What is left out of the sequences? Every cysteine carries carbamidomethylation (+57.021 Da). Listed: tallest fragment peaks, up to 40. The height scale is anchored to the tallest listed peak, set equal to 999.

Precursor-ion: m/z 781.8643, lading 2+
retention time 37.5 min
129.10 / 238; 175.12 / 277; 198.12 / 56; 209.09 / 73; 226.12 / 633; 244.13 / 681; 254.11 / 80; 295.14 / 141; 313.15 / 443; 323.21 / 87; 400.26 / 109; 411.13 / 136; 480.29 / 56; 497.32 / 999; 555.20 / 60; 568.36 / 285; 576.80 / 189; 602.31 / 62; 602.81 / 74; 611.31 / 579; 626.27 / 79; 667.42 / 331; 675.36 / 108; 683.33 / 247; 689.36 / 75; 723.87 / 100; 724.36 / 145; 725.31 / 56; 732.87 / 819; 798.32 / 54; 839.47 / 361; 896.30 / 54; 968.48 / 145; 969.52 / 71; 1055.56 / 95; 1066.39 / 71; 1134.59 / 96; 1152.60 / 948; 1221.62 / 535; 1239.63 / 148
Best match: DKS[Phospho]PSEGDVAPPKR
Confidence in the match: very strong, 99%
Modifications: phosphorylation on S3
Elemental formula: C62H104N19O26P
Precursor error: +0.2 ppm
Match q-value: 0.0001
Observed mass: 1561.714 Da
Order not shown by the fragments: D1-K2, P4-E6, G7-D8, P12-K13
Ion assignments:
175.12 → y1+
226.12 → b2-H2O+
244.13 → b2+
313.15 → b3-H3PO4+
323.21 → int. PPK
400.26 → y3+
411.13 → b3+
480.29 → y4-NH3+
497.32 → y4+
568.36 → y5+
576.80 → y11++
611.31 → y12-H3PO4++
626.27 → b6-H3PO4+
667.42 → y6+
675.36 → y13-H3PO4++
732.87 → prec-H3PO4++
798.32 → b8-H3PO4+
839.47 → y8+
896.30 → b8+
1134.59 → y11-H2O+
1152.60 → y11+
1221.62 → y12-H3PO4+

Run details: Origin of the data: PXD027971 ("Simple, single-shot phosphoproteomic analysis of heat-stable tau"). Organisms in this study: Macaca mulatta and Rattus norvegicus. Protease used: trypsin. Mass spectrometer used: Q Exactive.